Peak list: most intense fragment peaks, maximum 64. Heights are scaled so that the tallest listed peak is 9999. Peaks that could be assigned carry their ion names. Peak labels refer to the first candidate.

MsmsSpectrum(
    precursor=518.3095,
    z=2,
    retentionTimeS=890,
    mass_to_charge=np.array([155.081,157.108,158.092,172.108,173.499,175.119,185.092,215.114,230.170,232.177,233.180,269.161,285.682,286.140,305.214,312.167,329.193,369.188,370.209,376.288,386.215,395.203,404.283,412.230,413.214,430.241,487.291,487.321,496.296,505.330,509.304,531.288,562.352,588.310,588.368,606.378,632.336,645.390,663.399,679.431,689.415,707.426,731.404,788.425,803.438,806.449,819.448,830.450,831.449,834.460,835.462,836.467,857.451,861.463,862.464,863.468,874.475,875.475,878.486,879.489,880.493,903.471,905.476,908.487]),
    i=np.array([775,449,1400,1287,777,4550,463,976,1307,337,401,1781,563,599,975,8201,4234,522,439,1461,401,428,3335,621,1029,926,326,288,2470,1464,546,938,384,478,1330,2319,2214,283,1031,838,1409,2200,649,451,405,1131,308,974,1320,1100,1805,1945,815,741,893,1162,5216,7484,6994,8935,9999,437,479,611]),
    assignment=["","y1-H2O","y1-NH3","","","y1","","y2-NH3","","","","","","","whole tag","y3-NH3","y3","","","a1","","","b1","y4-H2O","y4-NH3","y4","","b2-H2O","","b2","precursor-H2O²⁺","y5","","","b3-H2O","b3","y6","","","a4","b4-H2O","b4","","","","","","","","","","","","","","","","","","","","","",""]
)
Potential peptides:
* [TMTpro]-VTTTPGR (prob. 0.98)
Modifications: a TMTpro tag on the N-terminus; Share of listed intensity explained: 38%; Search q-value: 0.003; Protein match: High mobility group protein HMG-I/HMG-Y (Hmga1, Q8K585); Species: Rattus norvegicus; Precursor neutral mass: 1034.604 Da; Order not shown by the fragments: P5-G6

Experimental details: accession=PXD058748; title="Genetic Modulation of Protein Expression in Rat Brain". This sample is of Rattus norvegicus origin. Conditions of this sample: material: whole brain. enzyme=trypsin. The measurements used Orbitrap Fusion as the mass spectrometer and HCD for fragmentation.